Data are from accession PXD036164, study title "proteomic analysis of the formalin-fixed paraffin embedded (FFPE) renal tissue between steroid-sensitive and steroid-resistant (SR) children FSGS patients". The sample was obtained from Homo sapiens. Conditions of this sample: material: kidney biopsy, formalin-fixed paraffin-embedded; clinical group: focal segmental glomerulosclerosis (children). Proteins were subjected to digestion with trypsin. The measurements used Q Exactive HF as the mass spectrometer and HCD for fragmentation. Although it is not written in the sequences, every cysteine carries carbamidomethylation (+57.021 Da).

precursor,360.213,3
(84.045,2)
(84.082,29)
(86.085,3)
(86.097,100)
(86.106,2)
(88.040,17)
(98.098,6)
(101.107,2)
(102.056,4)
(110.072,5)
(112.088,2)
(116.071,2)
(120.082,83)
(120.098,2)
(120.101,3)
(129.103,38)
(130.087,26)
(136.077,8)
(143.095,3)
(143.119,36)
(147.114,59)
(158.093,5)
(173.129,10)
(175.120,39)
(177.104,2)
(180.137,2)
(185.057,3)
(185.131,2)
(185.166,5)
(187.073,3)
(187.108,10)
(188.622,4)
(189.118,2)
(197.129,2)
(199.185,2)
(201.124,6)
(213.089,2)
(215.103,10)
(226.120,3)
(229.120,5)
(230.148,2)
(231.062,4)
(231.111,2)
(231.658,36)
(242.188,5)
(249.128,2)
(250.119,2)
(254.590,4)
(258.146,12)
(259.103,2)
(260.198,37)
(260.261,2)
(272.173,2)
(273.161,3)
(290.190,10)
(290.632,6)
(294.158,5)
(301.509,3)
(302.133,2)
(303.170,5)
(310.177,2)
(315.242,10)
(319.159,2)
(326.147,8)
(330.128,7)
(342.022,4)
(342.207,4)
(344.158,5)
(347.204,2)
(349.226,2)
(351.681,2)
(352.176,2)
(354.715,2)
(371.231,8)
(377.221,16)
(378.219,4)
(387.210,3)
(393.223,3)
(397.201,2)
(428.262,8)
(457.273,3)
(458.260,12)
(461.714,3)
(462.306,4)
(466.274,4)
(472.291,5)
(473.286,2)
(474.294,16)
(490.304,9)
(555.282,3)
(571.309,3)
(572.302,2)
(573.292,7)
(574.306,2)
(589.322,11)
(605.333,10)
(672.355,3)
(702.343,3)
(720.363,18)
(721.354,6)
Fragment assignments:
84.082: immonium K-17
86.097: immonium L/I
88.040: immonium D
101.107: immonium K
120.082: immonium F
129.103: y1-18
130.087: y1-17
147.114: y1
173.129: int. SL-28
180.137: y3^2+
187.108: int. DV-28
201.124: int. SL
215.103: int. DV
229.120: int. LD
231.062: int. DD
242.188: y2-18
260.198: y2
272.173: b2-18
273.161: b2-17
290.190: b2
303.170: b5^2+
349.226: a3
351.681: b6-18^2+
377.221: b3
457.273: y4-17
458.260: int. K[+14.0157]SLD
466.274: y8^2+
472.291: b4-18
474.294: y4
490.304: b4
571.309: y5-18
572.302: y5-17
589.322: y5
605.333: b5
702.343: b6-18
720.363: b6
What it could be: {"FK[+14.0157]SLDDVIK": "probable, 90%"}
PTMs: methylation on K2
Molecular formula: C50H83N11O15
Theoretical neutral mass: 1077.6070 Da
Share of listed intensity explained: 63%
Bond coverage: 8 of 8
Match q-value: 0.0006
Neutral mass: 1077.617 Da